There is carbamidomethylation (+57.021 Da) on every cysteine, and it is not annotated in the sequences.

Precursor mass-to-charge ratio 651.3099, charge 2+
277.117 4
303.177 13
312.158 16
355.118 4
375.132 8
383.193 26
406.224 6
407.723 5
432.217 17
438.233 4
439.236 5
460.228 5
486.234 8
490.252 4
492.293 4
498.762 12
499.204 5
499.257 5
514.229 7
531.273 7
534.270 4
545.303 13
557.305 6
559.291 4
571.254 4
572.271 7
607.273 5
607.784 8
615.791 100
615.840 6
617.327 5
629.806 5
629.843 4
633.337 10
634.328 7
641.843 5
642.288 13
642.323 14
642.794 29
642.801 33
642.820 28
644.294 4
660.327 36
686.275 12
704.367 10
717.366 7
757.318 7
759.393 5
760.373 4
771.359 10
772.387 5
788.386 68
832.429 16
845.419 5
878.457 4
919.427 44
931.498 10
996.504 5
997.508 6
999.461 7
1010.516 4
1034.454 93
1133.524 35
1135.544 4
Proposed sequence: APVDMQDIEQR - 99%
Modified residues: none | Molecular formula: C53H88N16O20S | Monoisotopic mass: 1300.6082 Da | Precursor mass error: -2.2 ppm | Matched intensity: 65% | Cleavages seen: 9 of 10 | Precursor neutral mass: 1300.605 Da | Order not fixed by the main ion series: Q10-R11
Assignments:
- 303.18: y2
- 432.22: y3
- 545.30: y4
- 660.33: y5
- 788.39: y6
- 919.43: y7
- 1034.45: y8
- 1133.52: y9
- 615.79: y10++
- 383.19: b4
- 514.23: b5
- 642.29: b6
- 757.32: b7
- 642.32: y5-H2O
- 771.36: y6-NH3
- 607.27: y10-NH3++
- 486.23: a5
- 642.80: p-NH3++
- 375.13: internal DMQ
- 571.25: internal PVDMQ
- 686.28: internal PVDMQD

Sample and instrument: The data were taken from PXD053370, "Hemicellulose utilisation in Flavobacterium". Organism: Flavobacterium sp. F52. Sample details: strain: DSM2064 (UW101); material: whole cells; medium: minimal A medium with xyloglucan. Digested with trypsin. Measurements were performed with Orbitrap Fusion as the instrument.